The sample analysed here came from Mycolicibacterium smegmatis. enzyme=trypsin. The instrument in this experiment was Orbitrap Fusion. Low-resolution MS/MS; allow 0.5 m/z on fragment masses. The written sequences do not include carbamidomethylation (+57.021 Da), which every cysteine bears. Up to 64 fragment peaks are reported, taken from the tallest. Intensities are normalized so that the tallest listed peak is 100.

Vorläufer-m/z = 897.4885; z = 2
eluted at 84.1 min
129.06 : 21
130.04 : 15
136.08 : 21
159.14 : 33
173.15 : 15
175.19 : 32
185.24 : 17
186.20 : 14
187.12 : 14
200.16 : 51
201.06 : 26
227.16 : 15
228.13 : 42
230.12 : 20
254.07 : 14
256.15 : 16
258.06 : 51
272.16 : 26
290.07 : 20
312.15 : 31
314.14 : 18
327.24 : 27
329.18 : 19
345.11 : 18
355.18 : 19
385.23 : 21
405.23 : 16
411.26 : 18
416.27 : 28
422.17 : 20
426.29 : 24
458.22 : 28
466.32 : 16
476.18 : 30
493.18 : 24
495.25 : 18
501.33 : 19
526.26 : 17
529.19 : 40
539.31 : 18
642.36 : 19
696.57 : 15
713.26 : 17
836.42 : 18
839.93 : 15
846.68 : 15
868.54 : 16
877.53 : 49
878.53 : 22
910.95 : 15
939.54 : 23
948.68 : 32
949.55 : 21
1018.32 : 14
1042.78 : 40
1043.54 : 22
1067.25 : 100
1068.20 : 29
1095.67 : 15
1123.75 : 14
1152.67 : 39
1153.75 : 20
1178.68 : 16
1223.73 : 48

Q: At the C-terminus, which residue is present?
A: K, lysine.

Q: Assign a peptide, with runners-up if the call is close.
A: WAAEIAGFAPLALQHAK (0.99)

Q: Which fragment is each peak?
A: y1-H2O (129.06), y2-H2O (200.16), a2 (230.12), b2 (258.06), b3 (329.18), y3 (355.18), b4 (458.22), b6 (642.36), y8 (877.53), y8 13C (878.53), y9 (948.68), y9 13C (949.55), y10 (1095.67), y11 (1152.67), y11 13C (1153.75), y12 (1223.73)